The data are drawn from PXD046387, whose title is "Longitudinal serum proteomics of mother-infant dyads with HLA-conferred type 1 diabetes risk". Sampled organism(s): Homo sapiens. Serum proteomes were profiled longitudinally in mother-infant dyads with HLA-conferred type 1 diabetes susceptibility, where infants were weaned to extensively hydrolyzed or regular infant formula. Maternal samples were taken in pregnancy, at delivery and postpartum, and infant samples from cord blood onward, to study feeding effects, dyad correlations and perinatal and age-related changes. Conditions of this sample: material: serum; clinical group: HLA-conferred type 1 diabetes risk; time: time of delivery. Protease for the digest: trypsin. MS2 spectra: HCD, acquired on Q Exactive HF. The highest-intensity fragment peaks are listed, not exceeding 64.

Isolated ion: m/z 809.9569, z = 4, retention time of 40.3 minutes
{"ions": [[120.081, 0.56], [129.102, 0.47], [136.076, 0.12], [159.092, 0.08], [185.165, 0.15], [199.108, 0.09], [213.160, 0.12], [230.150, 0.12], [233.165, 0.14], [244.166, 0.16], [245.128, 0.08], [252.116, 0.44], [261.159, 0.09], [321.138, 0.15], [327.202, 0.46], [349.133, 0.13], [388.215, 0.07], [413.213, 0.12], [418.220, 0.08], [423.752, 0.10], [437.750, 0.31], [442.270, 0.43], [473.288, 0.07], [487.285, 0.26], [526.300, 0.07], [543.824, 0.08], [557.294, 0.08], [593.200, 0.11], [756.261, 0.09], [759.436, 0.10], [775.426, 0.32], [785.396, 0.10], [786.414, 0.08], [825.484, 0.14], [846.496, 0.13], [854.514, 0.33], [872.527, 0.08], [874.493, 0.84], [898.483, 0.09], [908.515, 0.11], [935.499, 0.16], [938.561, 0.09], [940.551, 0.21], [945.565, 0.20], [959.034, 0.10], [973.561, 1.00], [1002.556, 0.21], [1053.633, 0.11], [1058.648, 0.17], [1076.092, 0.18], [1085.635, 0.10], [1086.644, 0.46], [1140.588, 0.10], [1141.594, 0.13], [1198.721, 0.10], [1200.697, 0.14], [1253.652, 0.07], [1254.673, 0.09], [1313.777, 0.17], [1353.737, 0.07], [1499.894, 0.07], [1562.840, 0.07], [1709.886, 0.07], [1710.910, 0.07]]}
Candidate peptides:
1) FNRPFLVVIFSTSTQSVLFLGKVVDPTKP: 99%
Modified residues: none; Calculated mass: 3235.8009 Da; Precursor error: -0.7 ppm; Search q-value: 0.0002; Neutral mass: 3235.798 Da
What each peak is:
244.166 y(2)
442.270 y(4)
557.294 y(5)
940.551 y(9)
1053.633 y(10)
1200.697 y(11)
1313.777 y(12)
1499.894 y(14)
908.515 y(17)^2+
959.034 y(18)^2+
1002.556 y(19)^2+
1076.092 y(20)^2+
418.220 b(3)
775.426 b(6)
388.215 b(6)^2+
874.493 b(7)
437.750 b(7)^2+
973.561 b(8)
487.285 b(8)^2+
1086.644 b(9)
543.824 b(9)^2+
327.202 y(3)-18
846.496 a(7)
945.565 a(8)
1058.648 a(9)
185.165 int. LV-28
199.108 int. PT
213.160 int. LV
230.150 int. TK
233.165 int. FL-28
245.128 int. PF
261.159 int. FL
120.081 immonium F